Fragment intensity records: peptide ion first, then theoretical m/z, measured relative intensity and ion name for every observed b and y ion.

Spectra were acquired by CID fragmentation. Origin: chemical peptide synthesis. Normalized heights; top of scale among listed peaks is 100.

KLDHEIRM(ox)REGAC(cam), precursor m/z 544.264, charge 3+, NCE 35
(751.846, 100) = y(12)++;
(726.872, 8) = b(12)++;
(695.304, 73) = y(11)++;
(637.790, 77) = y(10)++;
(623.315, 25) = b(5);
(569.261, 4) = y(9)++;
(504.739, 50) = y(8)++;
(357.213, 12) = b(3);
(179.048, 4) = y(1)